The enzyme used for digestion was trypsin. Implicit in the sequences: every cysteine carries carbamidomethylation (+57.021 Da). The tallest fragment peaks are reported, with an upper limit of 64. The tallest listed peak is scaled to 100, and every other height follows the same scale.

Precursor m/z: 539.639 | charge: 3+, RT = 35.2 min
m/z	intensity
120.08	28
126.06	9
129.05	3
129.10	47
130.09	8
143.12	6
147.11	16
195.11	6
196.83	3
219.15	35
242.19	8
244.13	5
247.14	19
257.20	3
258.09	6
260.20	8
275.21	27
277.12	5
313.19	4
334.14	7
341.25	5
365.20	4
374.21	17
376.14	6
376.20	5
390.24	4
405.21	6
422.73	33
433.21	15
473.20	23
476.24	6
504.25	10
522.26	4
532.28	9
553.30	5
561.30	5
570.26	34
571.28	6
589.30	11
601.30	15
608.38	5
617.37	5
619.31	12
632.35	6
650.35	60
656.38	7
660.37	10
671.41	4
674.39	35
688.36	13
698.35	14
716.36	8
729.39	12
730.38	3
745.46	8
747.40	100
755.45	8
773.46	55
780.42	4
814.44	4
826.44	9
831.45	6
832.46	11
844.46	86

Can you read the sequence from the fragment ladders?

The precursor m/z of 539.639 at charge 3+ translates to a neutral mass of 1615.895 Da.

y series, read from the C-terminus, beginning at water plus a proton (19.018):
y1 147.11: +128.09 = K
y2 275.21: +128.10 = K
y3 390.24: +115.03 = D
y4 553.30: +163.06 = Y
y5 650.35: +97.05 = P
y6 747.40: +97.05 = P
y7 844.46: +97.06 = P
Last y ion to whole peptide (MH+): 772.44 = an open gap

In the b series, reading runs from the N-terminus and begins at a proton (1.007):
b2 242.19: +241.18 = possibly K + L/I (order not shown)
b3 341.25: +99.06 = V
b5 617.37: +276.12 = possibly E + F (order not shown)
b6 674.39: +57.02 = G
b7 773.46: +99.07 = V

Putting the steps together: [241.18]V[276.12]GVPPPYDKK. This is not a full sequence.

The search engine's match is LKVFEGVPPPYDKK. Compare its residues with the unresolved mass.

LK weighs 241.179, for the gap of 241.18.
FE weighs 276.111, for the gap of 276.12.
Whole peptide: calculated 1615.897 Da, measured 1615.895.

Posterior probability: 0.99
Peaks accounted for: {"147.11": "y1 +K", "275.21": "y2 +K", "390.24": "y3 +D", "553.30": "y4 +Y", "650.35": "y5 +P", "747.40": "y6 +P", "374.21": "y6^2+", "844.46": "y7 +P", "422.73": "y7^2+", "688.36": "y12^2+", "242.19": "b2 +LK", "341.25": "b3 +V", "617.37": "b5 +FE", "674.39": "b6 +G", "773.46": "b7 +V", "129.10": "y1-H2O", "130.09": "y1-NH3", "257.20": "y2-H2O", "729.39": "y6-H2O", "730.38": "y6-NH3", "365.20": "y6-H2O^2+", "826.44": "y7-H2O", "656.38": "b6-H2O", "755.45": "b7-H2O", "745.46": "a7", "195.11": "int. PP", "219.15": "int. VF-CO", "244.13": "int. DK", "247.14": "int. VF", "277.12": "int. FE", "334.14": "int. FEG", "433.21": "int. VFEG", "473.20": "int. PPYD", "504.25": "int. PYDK", "570.26": "int. PPPYD", "601.30": "int. PPYDK", "698.35": "int. PPPYDK", "120.08": "immonium F"}